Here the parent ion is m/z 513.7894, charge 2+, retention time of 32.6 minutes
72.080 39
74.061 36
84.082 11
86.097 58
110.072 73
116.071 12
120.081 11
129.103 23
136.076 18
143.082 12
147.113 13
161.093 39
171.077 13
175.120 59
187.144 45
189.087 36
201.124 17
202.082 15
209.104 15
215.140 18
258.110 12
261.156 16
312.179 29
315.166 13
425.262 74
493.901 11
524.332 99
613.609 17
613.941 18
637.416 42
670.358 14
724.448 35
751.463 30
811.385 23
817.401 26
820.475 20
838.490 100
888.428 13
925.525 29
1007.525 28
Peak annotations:
| m/z | ion |
|---|---|
| 175.120 | y1 |
| 312.179 | y2 |
| 425.262 | y3 |
| 524.332 | y4 |
| 637.416 | y5 |
| 751.463 | y6 |
| 838.490 | y7 |
| 925.525 | y8 |
| 189.087 | b2 |
| 820.475 | y7-H2O |
| 171.077 | b2-H2O |
| 258.110 | b3-H2O |
| 74.061 | a1 |
| 161.093 | a2 |
| 202.082 | int. SN |
| 315.166 | int. SNL |
| 72.080 | immonium V |
| 86.097 | immonium L/I |
| 110.072 | immonium H |
Peptide call: TSSNLVIHR, probability 99%
Monoisotopic mass: 1025.5618 Da | Share of listed intensity explained: 67% | Bonds covered: 8 of 8 | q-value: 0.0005 | Protein: Zinc finger protein 692 (ZNF692, Q9BU19) | Location: 400-408 | Measured neutral mass: 1025.564 Da | Order taken from the database: none

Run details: The origin of the sample is Homo sapiens. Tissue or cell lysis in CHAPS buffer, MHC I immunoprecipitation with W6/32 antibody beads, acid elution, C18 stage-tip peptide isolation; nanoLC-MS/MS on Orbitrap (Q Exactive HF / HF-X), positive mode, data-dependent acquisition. Sample conditions: extract: MHC class I immunoprecipitated peptides. Proteolytic digestion was not part of the sample preparation.